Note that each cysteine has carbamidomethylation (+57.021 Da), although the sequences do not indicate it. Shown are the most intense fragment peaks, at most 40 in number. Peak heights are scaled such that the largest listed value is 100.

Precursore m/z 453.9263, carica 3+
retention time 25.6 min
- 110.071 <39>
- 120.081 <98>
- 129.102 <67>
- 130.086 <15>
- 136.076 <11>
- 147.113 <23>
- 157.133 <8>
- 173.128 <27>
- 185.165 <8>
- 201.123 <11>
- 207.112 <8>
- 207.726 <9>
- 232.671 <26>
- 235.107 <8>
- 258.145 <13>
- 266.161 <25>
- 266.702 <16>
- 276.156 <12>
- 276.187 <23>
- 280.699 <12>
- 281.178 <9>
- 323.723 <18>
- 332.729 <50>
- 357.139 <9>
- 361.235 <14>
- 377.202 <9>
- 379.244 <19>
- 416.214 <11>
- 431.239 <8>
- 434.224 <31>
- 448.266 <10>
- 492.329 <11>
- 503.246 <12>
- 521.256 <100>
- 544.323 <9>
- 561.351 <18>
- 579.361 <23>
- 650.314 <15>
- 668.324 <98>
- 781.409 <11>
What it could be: {"HKIISIFSGTEK": 0.99}
Modified residues: none | Calculated monoisotopic mass: 1358.7558 Da | Protein: Serine/threonine-protein kinase PAK 2 (PAK2, Q13177) | Location: 51-62
Assigned peaks: 147.113 -> y1, 276.156 -> y2, 377.202 -> y3, 434.224 -> y4, 521.256 -> y5, 668.324 -> y6, 781.409 -> y7, 266.161 -> b2, 379.244 -> b3, 492.329 -> b4, 579.361 -> b5, 129.102 -> y1-H2O, 130.086 -> y1-NH3, 258.145 -> y2-H2O, 416.214 -> y4-H2O, 503.246 -> y5-H2O, 650.314 -> y6-H2O, 361.235 -> b3-H2O, 561.351 -> b5-H2O, 281.178 -> b5-H2O++, 173.128 -> int(IS-CO), 201.123 -> int(IS), 207.112 -> int(FS-CO), 235.107 -> int(FS), 110.071 -> immonium H, 120.081 -> immonium F

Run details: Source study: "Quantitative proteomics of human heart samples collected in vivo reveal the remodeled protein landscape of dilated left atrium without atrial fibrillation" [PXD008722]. The sample material stems from Homo sapiens. Conditions of this sample: material: right atrium biopsy; clinical group: mitral valve regurgitation; fraction: 5. The proteins had been digested by trypsin. The spectra come from Q Exactive, and fragmentation was by HCD.